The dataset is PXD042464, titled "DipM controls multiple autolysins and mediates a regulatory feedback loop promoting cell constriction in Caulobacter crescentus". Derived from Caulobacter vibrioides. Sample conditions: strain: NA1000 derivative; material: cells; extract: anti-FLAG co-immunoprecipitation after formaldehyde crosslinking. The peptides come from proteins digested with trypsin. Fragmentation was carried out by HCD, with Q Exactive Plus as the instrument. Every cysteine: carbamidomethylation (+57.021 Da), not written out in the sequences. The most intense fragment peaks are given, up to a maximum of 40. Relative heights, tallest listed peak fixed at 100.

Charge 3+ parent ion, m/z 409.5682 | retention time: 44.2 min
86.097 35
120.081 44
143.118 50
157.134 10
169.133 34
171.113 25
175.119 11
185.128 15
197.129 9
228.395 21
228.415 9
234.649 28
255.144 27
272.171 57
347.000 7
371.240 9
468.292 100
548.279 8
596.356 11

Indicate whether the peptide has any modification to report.
Modifications to report: none.

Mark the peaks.
175.119: y1 +R; 272.171: y2 +P; 371.240: y3 +V; 468.292: y4 +P; 234.649: y4^2; 596.356: y6 +GA; 171.113: b2 +AV; 255.144: y2-17; 143.118: a2; 157.134: internal-LA-28; 169.133: internal-PV-28; 185.128: internal-LA; 197.129: internal-PV; 86.097: Imm-L/I; 120.081: Imm-F

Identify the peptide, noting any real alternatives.
AVLAEFGAPVPR
Match confidence: near certain